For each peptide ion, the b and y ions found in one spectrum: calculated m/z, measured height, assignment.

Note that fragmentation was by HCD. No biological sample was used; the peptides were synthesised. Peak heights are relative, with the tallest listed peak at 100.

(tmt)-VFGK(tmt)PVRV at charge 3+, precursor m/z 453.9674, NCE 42
118.086 2 y1
274.187 4 y2
329.239 30 b1
373.256 1 y3
414.287 1 y5^2
442.798 3 y6^2
445.797 100 b4^2
470.309 11 y4
476.307 13 b2
494.323 3 b5^2
516.332 25 y7^2
533.328 9 b3
543.857 19 b6^2
884.588 1 y6
1031.656 6 y7

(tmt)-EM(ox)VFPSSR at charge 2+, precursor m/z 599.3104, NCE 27
175.119 78 y1
262.151 11 y2
359.213 66 b1
446.236 44 y4
506.248 14 b2
593.304 38 y5
605.317 43 b3
692.373 26 y6
752.385 100 b4
839.408 20 y7
936.470 12 b6
1023.502 19 b7

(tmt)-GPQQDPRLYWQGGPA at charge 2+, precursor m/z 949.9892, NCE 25
187.108 2 y2
287.192 2 b1
512.303 1 b3
640.362 1 b4
755.389 100 b5
799.917 3 b11^2
828.428 1 b12^2
856.939 2 b13^2
1144.590 59 y10

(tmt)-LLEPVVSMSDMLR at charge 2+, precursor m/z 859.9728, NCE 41
175.119 42 y1
288.203 6 y2
343.254 100 b1
419.243 43 y3
456.338 33 b2
534.270 3 y4
585.381 41 b3
621.302 3 y5
682.434 6 b4
752.343 2 y6
781.502 19 b5
880.570 7 b6
938.443 5 y8
967.603 5 b7
1037.512 3 y9
1134.565 37 y10
1263.607 7 y11
1300.702 5 b10
1376.691 11 y12
1544.827 4 b12